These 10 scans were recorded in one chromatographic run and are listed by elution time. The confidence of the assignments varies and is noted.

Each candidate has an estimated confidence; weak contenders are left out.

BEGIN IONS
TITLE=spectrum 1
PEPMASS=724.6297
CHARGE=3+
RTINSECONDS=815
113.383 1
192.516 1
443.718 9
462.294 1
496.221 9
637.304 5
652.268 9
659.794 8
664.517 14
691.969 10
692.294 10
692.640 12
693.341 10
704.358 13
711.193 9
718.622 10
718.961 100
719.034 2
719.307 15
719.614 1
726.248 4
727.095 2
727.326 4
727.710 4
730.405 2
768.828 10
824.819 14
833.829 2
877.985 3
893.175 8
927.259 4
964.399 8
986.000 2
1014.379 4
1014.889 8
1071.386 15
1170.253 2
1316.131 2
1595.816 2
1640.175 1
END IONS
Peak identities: -
Peptide: unidentified

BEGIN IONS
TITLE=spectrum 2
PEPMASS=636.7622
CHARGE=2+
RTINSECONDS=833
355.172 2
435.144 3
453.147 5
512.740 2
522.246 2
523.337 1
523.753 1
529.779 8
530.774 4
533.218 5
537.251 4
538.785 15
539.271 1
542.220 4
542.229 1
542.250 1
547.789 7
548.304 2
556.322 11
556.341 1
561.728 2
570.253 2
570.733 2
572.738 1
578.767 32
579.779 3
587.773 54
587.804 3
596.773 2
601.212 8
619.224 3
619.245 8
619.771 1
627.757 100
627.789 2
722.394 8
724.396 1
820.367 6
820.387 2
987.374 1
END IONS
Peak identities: -
Peptide: no confident match

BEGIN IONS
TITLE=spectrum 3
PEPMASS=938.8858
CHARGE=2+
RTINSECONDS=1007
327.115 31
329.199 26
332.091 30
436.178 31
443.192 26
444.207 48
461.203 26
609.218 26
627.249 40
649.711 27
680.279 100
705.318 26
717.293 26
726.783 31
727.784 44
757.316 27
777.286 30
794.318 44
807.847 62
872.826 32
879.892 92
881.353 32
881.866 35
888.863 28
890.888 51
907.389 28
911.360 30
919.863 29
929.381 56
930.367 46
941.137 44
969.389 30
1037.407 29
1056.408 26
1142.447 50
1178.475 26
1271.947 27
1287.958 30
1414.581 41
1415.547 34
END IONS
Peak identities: -
Peptide: none found

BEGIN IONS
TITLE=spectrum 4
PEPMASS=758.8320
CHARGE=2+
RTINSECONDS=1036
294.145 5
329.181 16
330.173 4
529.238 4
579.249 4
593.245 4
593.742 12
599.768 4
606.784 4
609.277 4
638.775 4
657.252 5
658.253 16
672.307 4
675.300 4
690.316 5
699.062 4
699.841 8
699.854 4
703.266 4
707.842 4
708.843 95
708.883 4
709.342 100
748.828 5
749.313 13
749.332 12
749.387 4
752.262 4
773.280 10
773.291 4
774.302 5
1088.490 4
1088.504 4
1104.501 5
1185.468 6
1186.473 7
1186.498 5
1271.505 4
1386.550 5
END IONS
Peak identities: -
Peptide: unassigned

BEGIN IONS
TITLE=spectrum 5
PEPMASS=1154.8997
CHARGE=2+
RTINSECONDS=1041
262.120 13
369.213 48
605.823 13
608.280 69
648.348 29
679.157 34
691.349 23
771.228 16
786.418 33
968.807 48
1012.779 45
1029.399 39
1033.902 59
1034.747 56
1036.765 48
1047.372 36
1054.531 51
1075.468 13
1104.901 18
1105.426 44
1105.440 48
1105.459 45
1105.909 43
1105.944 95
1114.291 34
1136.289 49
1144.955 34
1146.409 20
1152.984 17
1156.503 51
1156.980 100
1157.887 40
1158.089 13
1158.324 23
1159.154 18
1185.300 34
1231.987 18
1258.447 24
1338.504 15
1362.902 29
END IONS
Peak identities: -
Peptide: no reliable match

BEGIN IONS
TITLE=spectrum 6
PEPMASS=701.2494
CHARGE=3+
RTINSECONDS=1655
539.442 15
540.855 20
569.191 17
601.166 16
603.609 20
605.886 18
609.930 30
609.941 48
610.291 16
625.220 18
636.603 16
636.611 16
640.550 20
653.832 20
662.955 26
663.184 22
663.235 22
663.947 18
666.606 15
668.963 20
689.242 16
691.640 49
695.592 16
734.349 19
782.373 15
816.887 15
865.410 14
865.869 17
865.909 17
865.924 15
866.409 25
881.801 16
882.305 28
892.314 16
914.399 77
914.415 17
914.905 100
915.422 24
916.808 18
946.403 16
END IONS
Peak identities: -
Peptide: no confident match

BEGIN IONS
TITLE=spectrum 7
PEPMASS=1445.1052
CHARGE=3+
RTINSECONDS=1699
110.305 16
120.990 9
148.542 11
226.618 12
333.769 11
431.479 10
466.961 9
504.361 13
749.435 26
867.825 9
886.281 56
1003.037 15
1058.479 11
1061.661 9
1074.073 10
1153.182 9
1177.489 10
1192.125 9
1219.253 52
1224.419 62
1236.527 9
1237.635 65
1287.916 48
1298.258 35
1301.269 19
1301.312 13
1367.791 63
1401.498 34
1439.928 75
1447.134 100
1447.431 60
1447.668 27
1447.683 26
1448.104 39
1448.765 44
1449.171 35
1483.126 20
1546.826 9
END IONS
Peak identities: -
Peptide: unknown

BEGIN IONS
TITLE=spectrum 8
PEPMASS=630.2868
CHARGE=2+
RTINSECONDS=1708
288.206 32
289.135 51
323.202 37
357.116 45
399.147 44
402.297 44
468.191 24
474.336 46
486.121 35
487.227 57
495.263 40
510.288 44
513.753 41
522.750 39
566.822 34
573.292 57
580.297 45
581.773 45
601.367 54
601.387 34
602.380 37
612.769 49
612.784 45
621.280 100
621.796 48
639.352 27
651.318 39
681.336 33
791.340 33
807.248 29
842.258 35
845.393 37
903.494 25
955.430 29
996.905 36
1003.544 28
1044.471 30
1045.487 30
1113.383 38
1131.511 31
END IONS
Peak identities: 288.206 y2, 601.367 y5, 487.227 y7 2+, 1044.471 y8, 522.750 y8 2+, 1131.511 y9, 955.430 y7-H2O, 399.147 b4-NH3, 842.258 b7-NH3, 621.280 prec-H2O 2+
Peptide: QSAEY(ph)EALIR
How sure: 70%
Also possible: anything else (30%)

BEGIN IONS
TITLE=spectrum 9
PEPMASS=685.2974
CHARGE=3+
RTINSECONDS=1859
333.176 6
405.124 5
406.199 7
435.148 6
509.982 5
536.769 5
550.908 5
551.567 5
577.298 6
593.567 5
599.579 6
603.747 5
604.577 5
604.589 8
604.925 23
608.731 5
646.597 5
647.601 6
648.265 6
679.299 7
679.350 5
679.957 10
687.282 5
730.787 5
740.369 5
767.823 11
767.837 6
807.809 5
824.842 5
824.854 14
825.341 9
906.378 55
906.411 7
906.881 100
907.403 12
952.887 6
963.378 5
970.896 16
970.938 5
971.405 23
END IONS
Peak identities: 333.176 y3, 577.298 y5, 740.369 y6, 767.823 y12 2+, 824.842 y13 2+, 906.378 y14 2+, 604.589 y14 3+, 970.896 y15 2+, 647.601 y15 3+, 406.199 b3, 536.769 y9-H2O 2+, 730.787 b11-NH3 2+, 679.299 prec-H2O 3+, 825.341 y13 2+ iso1, 906.881 y14 2+ iso1, 971.405 y15 2+ iso1
Peptide: LEYNY(ph)NSHNVYIMADK
How sure: 80%
Also possible: anything else (20%)

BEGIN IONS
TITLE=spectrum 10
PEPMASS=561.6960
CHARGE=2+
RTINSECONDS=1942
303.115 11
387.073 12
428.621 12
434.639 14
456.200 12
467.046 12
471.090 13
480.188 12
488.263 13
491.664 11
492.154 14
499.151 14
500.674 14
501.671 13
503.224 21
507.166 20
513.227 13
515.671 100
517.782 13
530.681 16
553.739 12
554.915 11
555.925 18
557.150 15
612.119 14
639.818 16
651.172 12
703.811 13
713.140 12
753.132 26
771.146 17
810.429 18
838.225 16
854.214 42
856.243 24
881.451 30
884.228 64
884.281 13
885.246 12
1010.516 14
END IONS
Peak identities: -
Peptide: none found

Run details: Species: Homo sapiens. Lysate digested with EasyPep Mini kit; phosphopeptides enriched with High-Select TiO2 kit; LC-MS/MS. The proteins had been digested by trypsin.